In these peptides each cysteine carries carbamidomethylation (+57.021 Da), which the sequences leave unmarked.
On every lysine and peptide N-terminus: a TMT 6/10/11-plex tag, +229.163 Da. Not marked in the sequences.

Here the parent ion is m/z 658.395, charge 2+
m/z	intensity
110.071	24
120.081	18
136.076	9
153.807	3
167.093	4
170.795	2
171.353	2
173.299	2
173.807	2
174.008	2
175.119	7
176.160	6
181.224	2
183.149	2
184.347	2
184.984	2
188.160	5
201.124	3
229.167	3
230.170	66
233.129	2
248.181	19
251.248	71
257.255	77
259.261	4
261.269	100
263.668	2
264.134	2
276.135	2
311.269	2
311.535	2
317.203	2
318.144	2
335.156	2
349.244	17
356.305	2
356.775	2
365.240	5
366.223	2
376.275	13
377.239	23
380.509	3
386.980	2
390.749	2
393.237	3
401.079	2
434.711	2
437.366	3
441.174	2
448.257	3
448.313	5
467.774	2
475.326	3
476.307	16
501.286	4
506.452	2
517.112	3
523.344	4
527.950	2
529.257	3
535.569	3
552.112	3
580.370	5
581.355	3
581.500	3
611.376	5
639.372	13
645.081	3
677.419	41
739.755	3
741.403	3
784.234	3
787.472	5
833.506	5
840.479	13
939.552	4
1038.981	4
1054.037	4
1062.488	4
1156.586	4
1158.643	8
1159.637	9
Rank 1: FVYPGFK 0.99
Monoisotopic mass: 1314.7742 Da
Intensity explained: 35%
Backbone bonds with an ion: 6 of 6
Protein match: Protein scribble (MGAL_10B085492, A0A8B6F0T3)
Protein positions: 868-874
Organism: Mytilus galloprovincialis
Precursor neutral mass: 1314.775 Da
Residues whose order the peaks leave open: none
Ions assigned: 120.081 imm F; 136.076 imm Y; 230.170 cleaved tag; 318.144 int. YPG; 349.244 a1; 376.275 y1; 377.239 b1; 448.313 a2; 476.307 b2; 523.344 y2; 580.370 y3; 611.376 a3; 639.372 b3; 677.419 y4; 840.479 y5; 939.552 y6

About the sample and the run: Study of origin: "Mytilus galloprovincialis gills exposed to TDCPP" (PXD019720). Species of origin: Mytilus galloprovincialis. The sample: run type: fraction series; material: gills; mixed conditions: control, solvent control (acetone) and TDCPP 10 µg/L at 7 and 28 days; extract: high pH reversed-phase peptide fraction; fraction: fraction 8. The peptides come from proteins digested with trypsin. Instrument of acquisition: LTQ Orbitrap Elite.